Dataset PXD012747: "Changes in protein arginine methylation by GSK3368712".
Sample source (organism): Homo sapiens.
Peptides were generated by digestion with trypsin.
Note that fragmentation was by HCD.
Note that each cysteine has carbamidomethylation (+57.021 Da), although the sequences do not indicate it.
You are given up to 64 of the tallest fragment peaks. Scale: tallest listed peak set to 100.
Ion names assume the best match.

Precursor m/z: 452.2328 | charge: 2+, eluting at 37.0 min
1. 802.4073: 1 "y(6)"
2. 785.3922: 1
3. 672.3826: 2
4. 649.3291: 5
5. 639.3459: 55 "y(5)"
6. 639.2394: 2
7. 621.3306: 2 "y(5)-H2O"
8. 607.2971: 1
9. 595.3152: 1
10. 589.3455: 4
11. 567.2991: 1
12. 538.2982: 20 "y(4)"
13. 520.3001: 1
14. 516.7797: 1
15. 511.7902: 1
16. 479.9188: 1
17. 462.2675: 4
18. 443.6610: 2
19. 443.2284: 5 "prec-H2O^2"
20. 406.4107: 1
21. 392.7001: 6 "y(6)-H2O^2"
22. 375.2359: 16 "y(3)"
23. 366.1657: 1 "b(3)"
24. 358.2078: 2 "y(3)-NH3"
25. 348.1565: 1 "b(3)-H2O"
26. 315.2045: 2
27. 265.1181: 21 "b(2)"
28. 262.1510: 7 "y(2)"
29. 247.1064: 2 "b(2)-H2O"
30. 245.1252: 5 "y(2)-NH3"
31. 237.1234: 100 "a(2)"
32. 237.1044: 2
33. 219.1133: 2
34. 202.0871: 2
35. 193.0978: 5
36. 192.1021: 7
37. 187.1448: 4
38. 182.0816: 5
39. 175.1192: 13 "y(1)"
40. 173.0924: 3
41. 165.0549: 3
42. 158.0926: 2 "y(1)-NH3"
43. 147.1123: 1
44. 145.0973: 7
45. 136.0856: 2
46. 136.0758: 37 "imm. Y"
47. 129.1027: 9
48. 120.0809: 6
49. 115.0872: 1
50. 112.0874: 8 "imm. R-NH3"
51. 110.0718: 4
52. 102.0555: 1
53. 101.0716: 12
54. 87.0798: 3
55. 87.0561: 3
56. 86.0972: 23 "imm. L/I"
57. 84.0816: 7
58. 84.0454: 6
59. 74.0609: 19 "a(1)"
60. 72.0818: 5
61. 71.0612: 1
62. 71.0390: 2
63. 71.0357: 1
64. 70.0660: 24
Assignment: TYTYISR [0.99]
Modifications: none; Bond coverage: 6 of 6; Neutral mass: 902.451 Da; Residues the ladder does not order: none